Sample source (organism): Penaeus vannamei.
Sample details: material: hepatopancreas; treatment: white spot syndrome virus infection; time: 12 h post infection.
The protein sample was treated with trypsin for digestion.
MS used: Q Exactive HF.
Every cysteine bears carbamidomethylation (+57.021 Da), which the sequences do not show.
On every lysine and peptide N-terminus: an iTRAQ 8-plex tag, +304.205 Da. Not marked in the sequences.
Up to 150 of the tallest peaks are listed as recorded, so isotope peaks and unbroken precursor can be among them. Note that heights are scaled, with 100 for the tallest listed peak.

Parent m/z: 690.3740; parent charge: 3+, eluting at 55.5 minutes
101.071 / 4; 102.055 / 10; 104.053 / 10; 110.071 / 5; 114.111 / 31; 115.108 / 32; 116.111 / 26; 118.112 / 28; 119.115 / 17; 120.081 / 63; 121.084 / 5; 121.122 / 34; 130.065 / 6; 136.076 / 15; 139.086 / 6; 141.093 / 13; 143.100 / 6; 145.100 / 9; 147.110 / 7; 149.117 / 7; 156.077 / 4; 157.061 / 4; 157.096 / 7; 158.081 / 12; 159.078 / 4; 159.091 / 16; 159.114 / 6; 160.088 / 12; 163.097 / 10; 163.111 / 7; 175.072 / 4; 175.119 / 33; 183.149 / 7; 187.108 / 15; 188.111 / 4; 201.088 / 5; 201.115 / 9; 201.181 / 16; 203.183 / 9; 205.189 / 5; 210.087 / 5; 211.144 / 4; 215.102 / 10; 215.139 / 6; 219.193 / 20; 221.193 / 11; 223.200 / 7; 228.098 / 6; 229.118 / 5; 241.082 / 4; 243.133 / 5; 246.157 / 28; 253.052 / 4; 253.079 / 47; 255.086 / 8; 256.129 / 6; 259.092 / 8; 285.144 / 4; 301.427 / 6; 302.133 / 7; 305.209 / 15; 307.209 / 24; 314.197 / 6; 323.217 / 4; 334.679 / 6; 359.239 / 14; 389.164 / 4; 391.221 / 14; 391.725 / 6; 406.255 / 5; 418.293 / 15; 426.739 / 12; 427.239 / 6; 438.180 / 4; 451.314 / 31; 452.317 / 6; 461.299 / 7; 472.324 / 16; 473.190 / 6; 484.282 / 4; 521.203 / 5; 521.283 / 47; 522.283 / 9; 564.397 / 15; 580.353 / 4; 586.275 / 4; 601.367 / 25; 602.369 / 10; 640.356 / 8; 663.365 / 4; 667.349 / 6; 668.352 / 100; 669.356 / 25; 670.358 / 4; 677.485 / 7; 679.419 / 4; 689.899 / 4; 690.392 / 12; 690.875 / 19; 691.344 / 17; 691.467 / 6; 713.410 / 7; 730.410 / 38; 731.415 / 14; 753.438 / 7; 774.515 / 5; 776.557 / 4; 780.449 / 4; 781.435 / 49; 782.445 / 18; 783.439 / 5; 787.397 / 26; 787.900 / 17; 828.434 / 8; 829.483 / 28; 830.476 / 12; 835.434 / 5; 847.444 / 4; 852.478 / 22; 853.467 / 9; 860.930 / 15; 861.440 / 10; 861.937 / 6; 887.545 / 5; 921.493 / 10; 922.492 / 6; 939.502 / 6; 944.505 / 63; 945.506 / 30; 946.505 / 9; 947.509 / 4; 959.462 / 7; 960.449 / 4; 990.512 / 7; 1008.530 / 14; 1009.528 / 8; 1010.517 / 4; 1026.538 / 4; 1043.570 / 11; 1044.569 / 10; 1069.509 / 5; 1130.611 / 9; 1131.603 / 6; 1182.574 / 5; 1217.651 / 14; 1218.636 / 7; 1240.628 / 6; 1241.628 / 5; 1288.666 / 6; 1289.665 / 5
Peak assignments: immonium E = 102.06, reporter = 114.11, reporter = 115.11, reporter = 116.11, reporter = 118.11, reporter = 119.12, reporter = 121.12, SS-H2O internal = 157.06, SV-CO internal = 159.11, SS internal = 175.07, y1 = 175.12, SV internal = 187.11, SV internal M+1 = 188.11, VD internal = 215.10, EL-CO internal = 215.14, VE internal = 229.12, EE-H2O internal = 241.08, EL internal = 243.13, y2 = 246.16, EE internal = 259.09, SVD internal = 302.13, y3 = 359.24, SSVD internal = 389.16, b1 = 406.26, y4 = 472.32, DVEE internal = 473.19, b2 = 521.28, b2 M+1 = 522.28, y5 = 601.37, y5 M+1 = 602.37, a3 = 640.36, b3 = 668.35, b3 M+1 = 669.36, b3 M+2 = 670.36, y6 = 730.41, y6 M+1 = 731.42, b4 = 781.44, b4 M+1 = 782.45, y7 = 829.48, b5 = 852.48, b6-H2O = 921.49, b6-H2O M+1 = 922.49, b6 = 939.50, y8 = 944.51, y8 M+1 = 945.51, y8 M+2 = 946.51, y8 M+3 = 947.51, b7-H2O = 1008.53, b7-H2O M+1 = 1009.53, b7 = 1026.54, y9 = 1043.57, y9 M+1 = 1044.57, y10 = 1130.61, y11 = 1217.65, b9 = 1240.63, b9 M+1 = 1241.63, y12 = 1288.67, y12 M+1 = 1289.67
Candidate: TDFLASSVDVEELIAR
Certainty: 99%
Modifications: only the fixed ones
Formula: C84[13C]7H149N22[15N]O31
Mass error: +0.3 ppm
Intensity explained: 53%
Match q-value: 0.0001
Protein's organism: Penaeus vannamei
Measured neutral mass: 2068.100 Da
Termini: one end was not made by the enzyme
Order not shown by the fragments: none